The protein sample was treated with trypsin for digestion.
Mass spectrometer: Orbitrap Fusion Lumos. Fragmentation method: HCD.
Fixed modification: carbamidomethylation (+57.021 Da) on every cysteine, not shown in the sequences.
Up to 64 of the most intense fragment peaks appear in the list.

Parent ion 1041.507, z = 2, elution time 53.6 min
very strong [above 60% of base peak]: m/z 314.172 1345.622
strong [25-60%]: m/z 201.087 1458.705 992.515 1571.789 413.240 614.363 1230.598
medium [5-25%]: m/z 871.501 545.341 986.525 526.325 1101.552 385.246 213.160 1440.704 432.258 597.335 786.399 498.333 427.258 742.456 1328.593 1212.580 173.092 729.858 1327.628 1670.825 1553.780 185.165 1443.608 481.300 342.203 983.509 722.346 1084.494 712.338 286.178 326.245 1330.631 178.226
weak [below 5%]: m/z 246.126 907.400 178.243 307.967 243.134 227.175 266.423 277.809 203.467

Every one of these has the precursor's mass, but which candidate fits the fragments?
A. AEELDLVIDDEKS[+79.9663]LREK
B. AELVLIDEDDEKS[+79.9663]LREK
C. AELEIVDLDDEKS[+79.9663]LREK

It is B, AELVLIDEDDEKS[+79.9663]LREK. The number of matched b and y ions is 5 for A, 10 for B and 6 for C.

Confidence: high, 99%
Fragment annotation:
173.092 a2
185.165 internal-LV-CO
201.087 b2
213.160 internal-LV
227.175 internal-LI
243.134 internal-EL
286.178 a3
314.172 b3
326.245 internal-LVL
342.203 internal-ELV
385.246 a4
413.240 b4
432.258 y3
498.333 a5
526.325 b5
545.341 y4
614.363 y5-H3PO4
712.338 y5
729.858 y12-H3PO4(2+)
742.456 y6-H3PO4
786.399 y13-H3PO4(2+)
871.501 y7-H3PO4
986.525 y8-H3PO4
992.515 parent-H3PO4(2+)
1084.494 y8
1101.552 y9-H3PO4
1230.598 y10-H3PO4
1328.593 y10
1345.622 y11-H3PO4
1443.608 y11
1458.705 y12-H3PO4
1571.789 y13-H3PO4